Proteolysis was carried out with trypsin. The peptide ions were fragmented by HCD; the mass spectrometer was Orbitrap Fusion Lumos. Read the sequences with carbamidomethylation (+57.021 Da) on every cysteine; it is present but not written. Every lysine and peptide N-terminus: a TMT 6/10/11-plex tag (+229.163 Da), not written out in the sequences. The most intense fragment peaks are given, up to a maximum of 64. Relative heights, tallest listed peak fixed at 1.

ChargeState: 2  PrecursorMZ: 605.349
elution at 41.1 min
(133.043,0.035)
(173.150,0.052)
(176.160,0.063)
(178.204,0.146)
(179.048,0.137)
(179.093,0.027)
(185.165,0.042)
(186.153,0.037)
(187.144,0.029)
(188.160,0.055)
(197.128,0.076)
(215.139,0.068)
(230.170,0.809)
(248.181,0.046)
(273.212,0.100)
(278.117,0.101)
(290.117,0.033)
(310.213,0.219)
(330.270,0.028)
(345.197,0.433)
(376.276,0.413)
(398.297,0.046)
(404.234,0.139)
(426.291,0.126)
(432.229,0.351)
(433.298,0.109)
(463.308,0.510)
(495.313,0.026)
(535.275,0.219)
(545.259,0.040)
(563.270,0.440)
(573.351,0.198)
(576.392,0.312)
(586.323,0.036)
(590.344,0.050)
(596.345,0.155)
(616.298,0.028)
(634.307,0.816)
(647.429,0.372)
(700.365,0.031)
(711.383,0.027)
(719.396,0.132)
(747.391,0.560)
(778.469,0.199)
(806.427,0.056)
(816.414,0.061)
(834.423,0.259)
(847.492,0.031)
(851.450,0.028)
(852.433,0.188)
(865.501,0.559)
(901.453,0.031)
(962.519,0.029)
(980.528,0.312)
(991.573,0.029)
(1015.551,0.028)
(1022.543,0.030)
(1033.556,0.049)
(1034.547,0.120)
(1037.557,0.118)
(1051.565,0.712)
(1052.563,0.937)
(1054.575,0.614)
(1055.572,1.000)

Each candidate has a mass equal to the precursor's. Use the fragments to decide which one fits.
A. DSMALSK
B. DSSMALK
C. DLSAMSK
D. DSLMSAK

It's A: DSMALSK. b and y ions matched: 12 for A, 6 for B, 6 for C and 6 for D.

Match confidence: secure, 99%
Fragment assignments:
y_1: 376.276
y_2: 463.308
y_3: 576.392
y_4: 647.429
y_5: 778.469
y_6: 865.501
b_1: 345.197
b_2: 432.229
b_3: 563.270
b_4: 634.307
b_5: 747.391
b_6: 834.423
y_6-H2O: 847.492
b_3-H2O: 545.259
b_4-H2O: 616.298
b_6-H2O: 816.414
a_2: 404.234
a_3: 535.275
a_5: 719.396
a_6: 806.427
prec-H2O++: 596.345
int. SMA: 290.117
intact tag: 230.170